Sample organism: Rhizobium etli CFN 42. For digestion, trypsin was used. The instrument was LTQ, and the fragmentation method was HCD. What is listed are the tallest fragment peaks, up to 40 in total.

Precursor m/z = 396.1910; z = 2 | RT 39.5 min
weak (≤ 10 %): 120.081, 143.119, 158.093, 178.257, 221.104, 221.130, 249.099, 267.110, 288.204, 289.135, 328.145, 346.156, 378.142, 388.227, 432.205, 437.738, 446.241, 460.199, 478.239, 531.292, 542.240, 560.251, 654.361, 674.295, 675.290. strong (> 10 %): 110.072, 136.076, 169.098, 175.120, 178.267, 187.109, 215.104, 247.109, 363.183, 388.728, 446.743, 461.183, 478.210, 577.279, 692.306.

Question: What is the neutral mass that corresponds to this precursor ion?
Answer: 790.367 Da, which is the difference m/z − 1.00728 multiplied by 2.

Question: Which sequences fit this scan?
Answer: VDVN[+0.9840]GMR 99%

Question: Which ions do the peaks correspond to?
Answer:
m/z 175.120: y1
m/z 363.183: y3
m/z 478.210: y4
m/z 577.279: y5
m/z 692.306: y6
m/z 215.104: b2
m/z 158.093: y1-17
m/z 289.135: y2-17
m/z 346.156: y3-17
m/z 460.199: y4-18
m/z 461.183: y4-17
m/z 560.251: y5-17
m/z 674.295: y6-18
m/z 187.109: a2

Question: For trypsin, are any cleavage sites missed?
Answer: The peptide contains none.

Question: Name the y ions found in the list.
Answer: y1, y3, y4, y5 and y6.

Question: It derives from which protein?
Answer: Hypothetical conserved protein (RHE_CH03012, Q2K5V7), residues 69 to 75.